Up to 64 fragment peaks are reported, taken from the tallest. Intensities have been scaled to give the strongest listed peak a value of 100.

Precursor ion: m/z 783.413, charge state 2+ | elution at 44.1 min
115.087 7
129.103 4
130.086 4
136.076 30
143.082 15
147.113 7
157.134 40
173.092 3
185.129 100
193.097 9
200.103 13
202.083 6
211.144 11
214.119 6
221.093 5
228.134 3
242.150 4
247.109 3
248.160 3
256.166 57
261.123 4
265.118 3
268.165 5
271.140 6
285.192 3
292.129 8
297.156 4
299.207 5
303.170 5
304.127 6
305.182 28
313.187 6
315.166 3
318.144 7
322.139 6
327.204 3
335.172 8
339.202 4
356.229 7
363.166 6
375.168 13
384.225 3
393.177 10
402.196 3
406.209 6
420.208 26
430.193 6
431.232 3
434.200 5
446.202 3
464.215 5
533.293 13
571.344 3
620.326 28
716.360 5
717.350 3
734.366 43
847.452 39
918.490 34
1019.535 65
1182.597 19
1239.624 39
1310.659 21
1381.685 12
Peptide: LAAAGYTAINSLDGTK [99%]
PTMs: none
Formula: C68H112N18O24
Explained intensity: 89%
Bond coverage: 14 of 15
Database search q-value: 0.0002
Protein match: Rhodanese-like protein (TPE_1762, S6A497)
Position in protein: 177-192
Fragment matches:
115.087 7 internal AA-CO
129.103 4 y1-H2O
130.086 4 y1-NH3
136.076 30 Imm-Y
143.082 15 internal AA
147.113 7 y1
157.134 40 a2
173.092 3 internal TA
185.129 100 b2
193.097 9 internal GY-CO
200.103 13 internal AAG
202.083 6 internal NS
211.144 11 none
214.119 6 internal AAA
221.093 5 internal GY
228.134 3 internal IN
242.150 4 none
247.109 3 internal YT-H2O
248.160 3 y2
256.166 57 b3
261.123 4 none
265.118 3 internal YT
268.165 5 none
271.140 6 internal AAAG
285.192 3 none
292.129 8 internal AGY
297.156 4 internal INS-H2O
299.207 5 a4
303.170 5 none
304.127 6 internal GYT-H2O
305.182 28 y3
313.187 6 none
315.166 3 internal INS
318.144 7 none
322.139 6 internal GYT
327.204 3 b4
335.172 8 none
339.202 4 none
356.229 7 a5
363.166 6 internal AAGY
375.168 13 none
384.225 3 b5
393.177 10 internal AGYT
402.196 3 y4-H2O
406.209 6 none
420.208 26 y4
430.193 6 internal NSLD
431.232 3 none
434.200 5 none
446.202 3 none
464.215 5 none
533.293 13 y5
571.344 3 none
620.326 28 y6
716.360 5 y7-H2O
717.350 3 none
734.366 43 y7
847.452 39 y8
918.490 34 y9
1019.535 65 y10
1182.597 19 y11
1239.624 39 y12
1310.659 21 y13
1381.685 12 y14

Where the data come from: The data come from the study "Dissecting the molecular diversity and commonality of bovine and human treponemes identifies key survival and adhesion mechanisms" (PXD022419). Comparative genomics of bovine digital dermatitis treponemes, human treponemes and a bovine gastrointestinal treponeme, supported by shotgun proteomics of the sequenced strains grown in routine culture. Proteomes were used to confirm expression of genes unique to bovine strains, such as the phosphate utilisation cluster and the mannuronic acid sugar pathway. Proteins were digested with trypsin. Acquired on Q Exactive.